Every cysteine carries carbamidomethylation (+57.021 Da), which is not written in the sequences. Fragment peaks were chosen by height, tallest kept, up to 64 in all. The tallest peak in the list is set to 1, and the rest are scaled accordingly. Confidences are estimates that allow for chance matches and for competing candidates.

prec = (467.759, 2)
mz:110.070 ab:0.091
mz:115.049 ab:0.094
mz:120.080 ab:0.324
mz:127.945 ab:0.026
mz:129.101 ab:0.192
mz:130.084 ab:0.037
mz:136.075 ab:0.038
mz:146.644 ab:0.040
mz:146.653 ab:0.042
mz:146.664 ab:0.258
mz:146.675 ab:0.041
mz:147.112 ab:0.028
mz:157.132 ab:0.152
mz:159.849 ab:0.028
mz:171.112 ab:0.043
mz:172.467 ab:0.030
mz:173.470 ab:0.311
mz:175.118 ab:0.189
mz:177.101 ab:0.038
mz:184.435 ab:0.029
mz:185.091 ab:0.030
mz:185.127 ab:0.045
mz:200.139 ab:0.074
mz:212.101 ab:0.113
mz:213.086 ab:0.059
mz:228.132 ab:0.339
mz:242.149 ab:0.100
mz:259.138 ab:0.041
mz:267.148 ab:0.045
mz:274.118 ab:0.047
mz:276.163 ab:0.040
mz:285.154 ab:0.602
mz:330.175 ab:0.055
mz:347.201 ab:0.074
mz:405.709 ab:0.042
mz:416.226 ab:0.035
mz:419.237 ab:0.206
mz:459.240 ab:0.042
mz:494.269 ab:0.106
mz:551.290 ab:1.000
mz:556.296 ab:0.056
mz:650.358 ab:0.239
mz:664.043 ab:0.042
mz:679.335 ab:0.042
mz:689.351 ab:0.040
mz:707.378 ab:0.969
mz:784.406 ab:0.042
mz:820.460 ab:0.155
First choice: (carb)-ALGVGFATR [fairly confident]
Elemental formula: C41H67N13O12
Matched intensity: 65%
Backbone bonds with an ion: 8 of 8
Order not shown by the fragments: none
Labelled peaks: 551.290: y5 | 707.378: y7 | 285.154: b3 | 228.132: b2 | 120.080: imm(F) | 650.358: y6 | 175.118: y1 | 820.460: y8 | 494.269: y4 | 115.049: b1 | 200.139: a2 | 347.201: y3 | 330.175: y3-NH3 | 171.112: LG internal | 459.240: precursor-NH3^2 | 259.138: y2-NH3 | 276.163: y2

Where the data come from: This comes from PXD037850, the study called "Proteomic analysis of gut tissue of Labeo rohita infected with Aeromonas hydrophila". Organism of origin: Labeo rohita. SDS lysis, FASP trypsin digestion, C18 tip cleanup; 1 ug peptides on Easy-nLC 1200 with Orbitrap Fusion, 120 min gradient, DDA, label-free quantification. Sample conditions: material: intestine tissue; treatment: vehicle (PBS injection); time: 48 hours post infection. The sample was digested using trypsin. Spectra were recorded on Orbitrap Fusion using HCD fragmentation.